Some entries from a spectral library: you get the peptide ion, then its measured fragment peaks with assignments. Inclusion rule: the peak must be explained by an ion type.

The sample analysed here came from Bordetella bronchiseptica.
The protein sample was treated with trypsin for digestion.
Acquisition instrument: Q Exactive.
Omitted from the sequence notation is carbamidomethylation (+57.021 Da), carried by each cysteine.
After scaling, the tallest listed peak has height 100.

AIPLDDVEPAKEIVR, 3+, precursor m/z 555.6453
102.055 15 imm(E)
157.133 91 a2
175.119 52 y1
185.128 25 b2
326.169 26 internal PLD
344.142 24 internal LDD
387.271 22 y3
441.196 31 internal PLDD
516.313 37 y4
540.265 15 internal PLDDV
644.407 24 y5
715.450 16 y6
812.495 100 y7
941.529 23 y8
Confidence: high

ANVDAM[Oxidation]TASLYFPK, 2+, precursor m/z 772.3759
120.081 21 imm(F)
129.102 40 y1-H2O
130.086 11 y1-NH3
136.076 35 imm(Y)
147.113 28 y1
158.092 12 a2
169.060 22 b2-NH3
186.087 100 b2
226.155 10 y2-H2O
244.165 60 y2
285.156 8 b3
383.156 7 b4-NH3
391.235 26 y3
754.407 9 y6
825.447 8 y7
926.494 14 y8
1009.537 8 y9-CH4SO
Confidence: high

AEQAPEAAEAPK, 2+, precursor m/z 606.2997
101.072 76 imm(Q)
102.056 20 imm(E)
129.103 7 y1-H2O
130.087 4 y1-NH3
141.103 3 internal AP-CO
143.082 4 internal AA
147.114 8 y1
169.098 4 internal AP
172.109 17 internal QA-CO
173.093 48 a2
183.077 5 b2-H2O
199.109 8 internal PE-CO
200.104 17 internal QA
201.088 52 b2
226.156 6 y2-H2O
227.103 18 internal PE
240.099 14 internal EQ-H2O
244.167 31 y2
258.109 8 internal EQ
272.125 6 internal EAA
280.130 3 internal APE-H2O
298.141 23 internal APE
301.151 3 a3
311.136 9 b3-H2O
315.204 18 y3
329.147 59 b3
343.162 5 internal AAEA
369.178 13 internal APEA
372.190 3 a4
382.174 3 b4-H2O
400.185 15 b4
406.713 17 y8++
444.248 8 y4
480.212 7 b5-NH3
497.254 6 y10-H2O++
498.221 15 internal PEAAE
515.284 10 y5
569.259 33 internal PEAAEA
586.323 15 y6
715.363 7 y7
812.418 100 y8
883.456 28 y9
994.494 7 y10-NH3
1011.514 6 y10
Confidence: high

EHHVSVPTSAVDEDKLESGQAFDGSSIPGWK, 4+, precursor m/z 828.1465
101.071 7 imm(Q)
110.072 13 imm(H)
120.081 62 imm(F)
129.103 14 y1-H2O
130.086 4 y1-NH3
145.061 4 internal SG
147.113 7 y1
155.081 5 internal PG
159.091 17 imm(W)
171.112 5 internal AV
173.129 8 internal SI-CO
186.087 4 internal GQ
191.117 7 internal AF-CO
201.123 4 internal SI
219.112 4 internal AF
235.107 5 internal FD-CO
237.134 6 internal HV
263.102 6 internal FD
267.108 10 b2
273.119 5 internal SGQ
333.193 7 y2
334.138 4 internal AFD
341.160 10 internal PGW
386.157 7 b3-H2O
390.214 9 y3
404.166 13 b3
469.256 5 y4-H2O
478.730 4 b9-H2O++
485.225 5 b4-H2O
487.266 100 y4
503.235 10 b4
514.253 7 b10-H2O++
572.255 7 b5-H2O
590.265 5 b5
600.350 5 y5
671.326 26 b6-H2O
687.383 7 y6
689.336 20 b6
774.410 4 y7
831.437 23 y8
928.453 5 y9-H2O
946.461 25 y9
956.454 4 b9-H2O
1045.498 6 b10
1093.534 11 y10
1164.561 6 y11
Confidence: high